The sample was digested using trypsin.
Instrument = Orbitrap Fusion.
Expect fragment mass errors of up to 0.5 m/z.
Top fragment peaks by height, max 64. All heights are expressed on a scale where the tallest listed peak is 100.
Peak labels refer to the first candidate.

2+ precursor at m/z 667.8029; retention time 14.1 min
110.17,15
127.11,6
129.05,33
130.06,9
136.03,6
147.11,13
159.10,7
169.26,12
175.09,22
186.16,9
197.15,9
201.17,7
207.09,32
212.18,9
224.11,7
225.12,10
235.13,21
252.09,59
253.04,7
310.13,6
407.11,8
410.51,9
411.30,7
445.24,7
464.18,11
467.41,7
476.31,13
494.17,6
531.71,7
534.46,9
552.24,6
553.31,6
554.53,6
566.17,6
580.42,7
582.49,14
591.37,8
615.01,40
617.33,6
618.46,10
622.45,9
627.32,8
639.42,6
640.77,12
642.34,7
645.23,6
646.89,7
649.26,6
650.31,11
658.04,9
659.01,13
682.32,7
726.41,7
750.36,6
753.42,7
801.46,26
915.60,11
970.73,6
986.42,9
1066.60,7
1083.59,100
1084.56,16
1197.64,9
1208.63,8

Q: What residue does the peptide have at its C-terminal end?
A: Arginine, written R.

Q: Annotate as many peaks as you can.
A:
- 1083.59: y9
- 252.09: b2
- 801.46: y6
- 175.09: y1
- 235.13: b2-NH3
- 1084.56: y9+i
- 659.01: parent-H2O^2
- 915.60: y7
- 1197.64: y10
- 986.42: y8
- 534.46: b5
- 159.10: W immonium
- 224.11: a2
- 1066.60: y9-NH3

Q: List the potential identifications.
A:
* HNPANPNWNDR [99%]

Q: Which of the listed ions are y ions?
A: y1, y6, y7, y8, y9 and y10.